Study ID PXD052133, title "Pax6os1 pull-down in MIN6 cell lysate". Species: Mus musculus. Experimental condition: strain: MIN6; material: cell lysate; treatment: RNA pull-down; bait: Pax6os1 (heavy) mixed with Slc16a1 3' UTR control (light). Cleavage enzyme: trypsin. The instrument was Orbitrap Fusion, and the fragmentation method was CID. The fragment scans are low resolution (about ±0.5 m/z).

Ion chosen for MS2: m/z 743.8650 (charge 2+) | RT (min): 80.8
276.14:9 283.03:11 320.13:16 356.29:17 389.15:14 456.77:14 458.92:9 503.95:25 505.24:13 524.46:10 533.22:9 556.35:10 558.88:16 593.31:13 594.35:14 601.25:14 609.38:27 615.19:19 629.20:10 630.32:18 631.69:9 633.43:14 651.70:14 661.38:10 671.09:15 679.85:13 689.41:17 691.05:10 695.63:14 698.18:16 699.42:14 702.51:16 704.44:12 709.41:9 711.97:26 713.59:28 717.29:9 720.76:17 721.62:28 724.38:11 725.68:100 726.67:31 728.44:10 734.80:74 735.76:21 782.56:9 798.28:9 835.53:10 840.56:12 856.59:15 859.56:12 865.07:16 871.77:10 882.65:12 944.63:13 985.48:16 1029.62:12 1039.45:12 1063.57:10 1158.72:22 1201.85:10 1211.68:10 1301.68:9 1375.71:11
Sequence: FQILEGPPESM[Oxidation]GR[Label:13C(6)15N(4)] (confidence 98%)
Formula: C58[13C]6H101N13[15N]4O21S
Intensity explained: 17%
Bond coverage: 5 of 12
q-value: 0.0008
Protein: Rab GDP dissociation inhibitor alpha (Gdi1, P50396)
Organism: Mus musculus
Order not shown by the fragments: F1-Q2, G6-P7, E9-R13
Assignments:
734.80 → parent-H2O²⁺
985.48 → y9
702.51 → y6
856.59 → y8
389.15 → y3 or b3
882.65 → b8
1211.68 → y11
276.14 → b2
631.69 → b5